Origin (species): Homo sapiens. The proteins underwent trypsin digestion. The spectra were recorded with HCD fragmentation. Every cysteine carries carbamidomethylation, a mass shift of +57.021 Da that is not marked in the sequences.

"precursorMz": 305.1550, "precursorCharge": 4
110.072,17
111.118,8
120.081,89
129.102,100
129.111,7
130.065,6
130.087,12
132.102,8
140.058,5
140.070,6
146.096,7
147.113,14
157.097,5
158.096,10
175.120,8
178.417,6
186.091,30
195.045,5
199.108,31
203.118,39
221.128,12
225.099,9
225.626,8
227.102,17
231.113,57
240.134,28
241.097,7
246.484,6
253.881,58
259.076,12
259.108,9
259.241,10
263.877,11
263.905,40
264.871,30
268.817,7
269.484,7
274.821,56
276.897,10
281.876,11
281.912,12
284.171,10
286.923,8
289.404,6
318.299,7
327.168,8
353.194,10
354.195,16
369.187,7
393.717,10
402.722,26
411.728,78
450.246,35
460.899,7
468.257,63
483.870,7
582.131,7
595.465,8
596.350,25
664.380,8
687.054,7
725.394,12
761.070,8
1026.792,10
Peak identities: y1 at 147.113 | y2 at 284.171 | y4 at 468.257 | y5 at 596.350 | y6 at 725.394 | y7(2+) at 411.728 | y7(3+) at 274.821 | y1-H2O at 129.102 | y1-NH3 at 130.087 | y3-H2O at 353.194 | y4-H2O at 450.246 | y4-H2O(2+) at 225.626 | y6-H2O(2+) at 354.195 | y7-H2O(2+) at 402.722 | Imm-H at 110.072 | Imm-F at 120.081
Sequences that fit:
1. M(+15.99)TFPEKPSHK, probability 0.99
PTMs: oxidation on M1
Formula: C54H84N14O16S
Calculated mass: 1216.5910 Da
Backbone bonds with an ion: 6 of 9
Residues whose order the peaks leave open: M1-F3, P7-S8